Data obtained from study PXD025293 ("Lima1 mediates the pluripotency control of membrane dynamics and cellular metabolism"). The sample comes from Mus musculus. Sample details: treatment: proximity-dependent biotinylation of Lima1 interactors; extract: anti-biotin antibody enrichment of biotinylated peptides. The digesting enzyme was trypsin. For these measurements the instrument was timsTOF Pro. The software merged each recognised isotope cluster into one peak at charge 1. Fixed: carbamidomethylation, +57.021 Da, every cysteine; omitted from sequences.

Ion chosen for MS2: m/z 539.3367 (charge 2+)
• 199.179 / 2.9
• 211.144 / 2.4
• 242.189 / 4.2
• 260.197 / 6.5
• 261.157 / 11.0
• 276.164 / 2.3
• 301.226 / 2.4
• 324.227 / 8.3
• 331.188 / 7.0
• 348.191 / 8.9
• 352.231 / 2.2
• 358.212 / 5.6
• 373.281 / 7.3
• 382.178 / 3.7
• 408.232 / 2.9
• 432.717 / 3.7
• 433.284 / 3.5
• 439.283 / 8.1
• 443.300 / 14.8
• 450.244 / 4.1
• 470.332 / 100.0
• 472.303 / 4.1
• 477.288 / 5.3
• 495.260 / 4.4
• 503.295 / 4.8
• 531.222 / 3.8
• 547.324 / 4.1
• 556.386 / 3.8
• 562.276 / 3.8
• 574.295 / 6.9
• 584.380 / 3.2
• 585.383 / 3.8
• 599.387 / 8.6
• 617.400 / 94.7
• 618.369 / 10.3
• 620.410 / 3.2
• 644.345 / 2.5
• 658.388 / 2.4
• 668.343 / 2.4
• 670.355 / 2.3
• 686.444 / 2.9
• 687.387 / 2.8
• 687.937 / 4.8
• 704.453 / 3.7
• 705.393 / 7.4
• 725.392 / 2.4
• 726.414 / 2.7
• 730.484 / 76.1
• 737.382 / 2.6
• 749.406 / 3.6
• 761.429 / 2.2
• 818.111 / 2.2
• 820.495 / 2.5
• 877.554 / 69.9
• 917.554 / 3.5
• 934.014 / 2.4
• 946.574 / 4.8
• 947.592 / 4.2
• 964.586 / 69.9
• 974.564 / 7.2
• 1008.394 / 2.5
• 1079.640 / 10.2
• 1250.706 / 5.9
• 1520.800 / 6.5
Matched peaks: 260.197 (y(2) +LK); 373.281 (y(3) +L); 470.332 (y(4) +P); 617.400 (y(5) +F); 730.484 (y(6) +L); 877.554 (y(7) +F); 439.283 (y(7) 2+); 964.586 (y(8) +S); 348.191 (b(3) +LSF); 705.393 (b(6) +LFP); 946.574 (y(8)-H2O); 687.387 (b(6)-H2O); 211.144 (internal-PL); 261.157 (internal-FL); 324.227 (internal-PLL); 358.212 (internal-LFP); 495.260 (internal-SFLF)
Putative peptide: LSFLFPLLK
Assignment confidence: 0.99
Other possibilities: none found
Modifications: none | Chemical formula: C56H88N10O11 | Monoisotopic mass: 1076.6634 Da | Mass error: -4.2 ppm | Share of listed intensity explained: 71% | Backbone bonds with an ion: 7 of 8 | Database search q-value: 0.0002 | Observed mass: 1076.659 Da | Termini: one end was not made by the enzyme | Residues whose order the peaks leave open: L8-K9